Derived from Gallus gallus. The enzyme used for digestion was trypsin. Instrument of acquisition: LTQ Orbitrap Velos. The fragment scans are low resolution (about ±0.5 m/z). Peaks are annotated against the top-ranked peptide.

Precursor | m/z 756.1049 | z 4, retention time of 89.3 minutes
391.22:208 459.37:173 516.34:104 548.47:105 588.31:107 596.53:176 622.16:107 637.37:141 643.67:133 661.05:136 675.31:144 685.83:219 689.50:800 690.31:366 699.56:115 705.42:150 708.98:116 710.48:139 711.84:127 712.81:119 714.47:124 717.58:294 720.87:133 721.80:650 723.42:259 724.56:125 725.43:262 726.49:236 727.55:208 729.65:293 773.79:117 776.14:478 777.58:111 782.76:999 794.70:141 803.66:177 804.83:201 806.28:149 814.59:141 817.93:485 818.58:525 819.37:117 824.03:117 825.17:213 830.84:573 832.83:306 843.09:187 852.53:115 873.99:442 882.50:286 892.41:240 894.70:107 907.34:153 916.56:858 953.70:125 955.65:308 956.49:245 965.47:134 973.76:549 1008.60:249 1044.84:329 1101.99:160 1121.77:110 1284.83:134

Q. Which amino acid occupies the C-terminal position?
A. That is arginine (R).

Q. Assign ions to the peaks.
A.
mz,ion
782.76,y13 2+
916.56,y8
689.50,y6 or y12 2+
830.84,y20 3+
817.93,y14 2+
955.65,y16 2+
803.66,y7
596.53,y10 2+
675.31,b6-H2O
661.05,y11 2+
588.31,y5

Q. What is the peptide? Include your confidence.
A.
* QFGAEC(cam)KYQFQAWGEC(cam)DLNTALKTR, probability 99%

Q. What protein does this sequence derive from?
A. Pleiotrophin (PTN, P32760), residues 92 to 116.

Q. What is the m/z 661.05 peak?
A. The signal at m/z 661.05 corresponds to y11 2+, namely the last 11 residues (ECDLNTALKTR), charge 2+.

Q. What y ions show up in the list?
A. y5, y7, y8, y10, y11, y13, y14, y16 and y20.

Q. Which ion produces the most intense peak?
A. m/z 782.76 is assigned as y13 2+, that is, the last 13 residues (WGECDLNTALKTR), charge 2+.